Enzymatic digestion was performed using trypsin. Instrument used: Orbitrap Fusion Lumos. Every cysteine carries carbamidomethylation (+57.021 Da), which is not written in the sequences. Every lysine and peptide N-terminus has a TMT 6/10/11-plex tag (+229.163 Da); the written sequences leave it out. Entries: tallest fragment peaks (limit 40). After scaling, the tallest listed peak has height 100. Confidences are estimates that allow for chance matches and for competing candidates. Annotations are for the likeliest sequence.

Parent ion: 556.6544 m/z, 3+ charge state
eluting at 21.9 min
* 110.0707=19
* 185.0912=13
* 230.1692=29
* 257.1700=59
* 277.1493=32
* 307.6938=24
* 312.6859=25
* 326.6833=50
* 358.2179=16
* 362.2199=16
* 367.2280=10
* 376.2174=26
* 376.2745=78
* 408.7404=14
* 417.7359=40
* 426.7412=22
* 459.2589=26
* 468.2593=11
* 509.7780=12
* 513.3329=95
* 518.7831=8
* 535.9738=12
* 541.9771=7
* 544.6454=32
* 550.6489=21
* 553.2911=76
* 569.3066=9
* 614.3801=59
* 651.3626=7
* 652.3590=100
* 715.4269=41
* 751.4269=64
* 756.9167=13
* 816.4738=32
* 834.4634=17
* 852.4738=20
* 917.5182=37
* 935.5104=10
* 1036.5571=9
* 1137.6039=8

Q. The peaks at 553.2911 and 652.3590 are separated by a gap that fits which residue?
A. Observed 99.0679, residue mass 99.0684, matched to valine (V).

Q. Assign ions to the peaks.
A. {"y1": 376.27, "y2": 513.33, "y2 2+": 257.17, "y3": 614.38, "y3 2+": 307.69, "y4": 715.43, "y4 2+": 358.22, "y5": 816.47, "y5 2+": 408.74, "y6": 917.52, "y10 2+": 651.36, "b1": 367.23, "b3": 553.29, "b3 2+": 277.15, "b4": 652.36, "b4 2+": 326.68, "b5": 751.43, "b5 2+": 376.22, "b6": 852.47, "b6 2+": 426.74, "b6-H2O": 834.46, "b6-H2O 2+": 417.74, "b7-H2O": 935.51, "b7-H2O 2+": 468.26, "b8-H2O": 1036.56, "b8-H2O 2+": 518.78, "b9-H2O": 1137.60, "b9-H2O 2+": 569.31, "parent-H2O 3+": 550.65, "imm(H)": 110.07, "whole tag": 230.17}

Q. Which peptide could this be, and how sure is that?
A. HADVVTTTTHK
Certainty: 0.99

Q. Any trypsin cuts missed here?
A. No, none.

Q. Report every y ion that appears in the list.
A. y1, y2, y3, y4, y5, y6 and y10.